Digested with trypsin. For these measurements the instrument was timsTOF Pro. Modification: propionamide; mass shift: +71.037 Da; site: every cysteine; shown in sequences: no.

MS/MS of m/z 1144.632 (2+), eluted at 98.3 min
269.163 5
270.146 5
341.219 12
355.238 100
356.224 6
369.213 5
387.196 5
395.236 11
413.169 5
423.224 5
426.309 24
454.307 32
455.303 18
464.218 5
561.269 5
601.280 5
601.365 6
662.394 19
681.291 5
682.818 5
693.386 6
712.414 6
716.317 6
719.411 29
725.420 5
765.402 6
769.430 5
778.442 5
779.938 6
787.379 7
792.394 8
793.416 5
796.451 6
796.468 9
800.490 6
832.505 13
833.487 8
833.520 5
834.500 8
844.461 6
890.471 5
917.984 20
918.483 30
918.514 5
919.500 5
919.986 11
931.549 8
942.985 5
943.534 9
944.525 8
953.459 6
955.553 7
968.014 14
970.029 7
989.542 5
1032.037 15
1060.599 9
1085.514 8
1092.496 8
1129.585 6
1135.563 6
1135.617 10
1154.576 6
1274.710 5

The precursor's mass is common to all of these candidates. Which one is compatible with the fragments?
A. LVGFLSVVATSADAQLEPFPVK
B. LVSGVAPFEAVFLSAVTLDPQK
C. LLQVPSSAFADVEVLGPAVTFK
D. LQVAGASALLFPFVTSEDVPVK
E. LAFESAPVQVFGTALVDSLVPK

C

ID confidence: high
Interpreted peaks:
- internal LQV, 341.219
- b3, 355.238
- internal PAVT, 369.213
- y3, 395.236
- a4, 426.309
- b4, 454.307
- internal PSSAFA, 561.269
- y6, 662.394
- y7, 719.411
- b7, 725.420
- b8-H2O, 778.442
- b8, 796.451
- y8, 832.505
- y18++, 917.984
- y18++ 13C, 918.483
- y9, 931.549
- b9, 943.534
- y10, 1060.599
- b11, 1129.585
- precursor-H2O++, 1135.617
- y12, 1274.710